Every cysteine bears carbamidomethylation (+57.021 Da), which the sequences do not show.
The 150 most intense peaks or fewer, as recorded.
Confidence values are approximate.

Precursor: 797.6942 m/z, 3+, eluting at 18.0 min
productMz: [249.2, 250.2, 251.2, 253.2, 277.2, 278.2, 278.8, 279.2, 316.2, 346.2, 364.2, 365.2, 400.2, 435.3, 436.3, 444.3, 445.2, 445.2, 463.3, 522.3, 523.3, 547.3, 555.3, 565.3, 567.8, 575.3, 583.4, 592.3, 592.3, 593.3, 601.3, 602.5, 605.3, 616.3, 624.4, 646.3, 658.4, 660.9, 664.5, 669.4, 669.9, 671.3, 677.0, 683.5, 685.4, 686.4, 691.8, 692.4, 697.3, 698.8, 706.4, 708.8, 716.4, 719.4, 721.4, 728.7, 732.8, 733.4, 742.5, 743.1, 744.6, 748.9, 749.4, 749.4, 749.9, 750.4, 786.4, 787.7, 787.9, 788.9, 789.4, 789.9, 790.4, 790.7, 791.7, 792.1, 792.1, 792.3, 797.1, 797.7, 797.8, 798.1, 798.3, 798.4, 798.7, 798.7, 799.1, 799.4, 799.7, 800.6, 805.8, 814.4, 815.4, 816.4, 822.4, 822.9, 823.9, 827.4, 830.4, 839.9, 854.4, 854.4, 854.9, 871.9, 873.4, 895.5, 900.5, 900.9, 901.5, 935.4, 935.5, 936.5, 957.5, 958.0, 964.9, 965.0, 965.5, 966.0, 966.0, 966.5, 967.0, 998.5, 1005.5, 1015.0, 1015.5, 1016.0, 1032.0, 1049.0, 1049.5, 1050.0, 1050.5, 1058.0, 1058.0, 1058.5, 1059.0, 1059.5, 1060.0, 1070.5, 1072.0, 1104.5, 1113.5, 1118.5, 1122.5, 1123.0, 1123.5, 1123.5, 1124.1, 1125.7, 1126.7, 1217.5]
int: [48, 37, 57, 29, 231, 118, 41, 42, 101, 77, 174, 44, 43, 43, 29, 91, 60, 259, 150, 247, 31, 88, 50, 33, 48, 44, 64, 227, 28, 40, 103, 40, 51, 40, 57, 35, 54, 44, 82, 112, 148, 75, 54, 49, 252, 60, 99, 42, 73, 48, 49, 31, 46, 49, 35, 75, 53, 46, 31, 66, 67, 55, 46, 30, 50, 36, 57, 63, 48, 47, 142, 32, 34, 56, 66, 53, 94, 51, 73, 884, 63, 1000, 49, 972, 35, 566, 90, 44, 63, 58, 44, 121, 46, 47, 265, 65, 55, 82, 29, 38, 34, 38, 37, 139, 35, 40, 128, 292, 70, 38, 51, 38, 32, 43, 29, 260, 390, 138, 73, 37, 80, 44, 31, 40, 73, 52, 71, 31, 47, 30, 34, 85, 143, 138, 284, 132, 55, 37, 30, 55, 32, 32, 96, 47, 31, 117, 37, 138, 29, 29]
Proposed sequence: FESVEGVFNHSCAIEYPSYR
How sure: confident, 99%
Mass error: -1.2 ppm
Bonds covered: 14 of 19
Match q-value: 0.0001
Source protein: Lanosterol synthase ERG7 (ERG7, P38604)
Residues: 692-711
Taxon: Saccharomyces cerevisiae
Fragment ions: 522.3 is y4; 685.4 is y5; 814.4 is y6; 998.5 is y8; 691.8 is y11++; 822.4 is y13++; 871.9 is y14++; 900.5 is y15++; 965.0 is y16++; 1058.0 is y18++; 1122.5 is y19++; 277.2 is b2; 364.2 is b3; 463.3 is b4; 592.3 is b5; 895.5 is b8; 697.3 is b12++; 732.8 is b13++; 789.4 is b14++; 935.5 is b16++; 1049.0 is y18-H2O++; 346.2 is b3-H2O; 445.2 is b4-H2O; 249.2 is a2; 365.2 is b3 M+1; 523.3 is y4 M+1; 686.4 is y5 M+1; 815.4 is y6 M+1

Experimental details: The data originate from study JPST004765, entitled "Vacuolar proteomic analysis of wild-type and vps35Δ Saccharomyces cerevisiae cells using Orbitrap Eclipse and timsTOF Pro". The sample is from Saccharomyces cerevisiae. Vacuoles isolated from stationary-phase yeast cells; label-free LC-MS/MS acquired on Orbitrap Eclipse and timsTOF Pro for cross-validation. Sample details: strain: BY4741; material: isolated vacuoles; genotype: vps35 deletion; time: stationary phase. The digesting enzyme was trypsin. Fragment masses are of low resolution, good to about 0.5 m/z.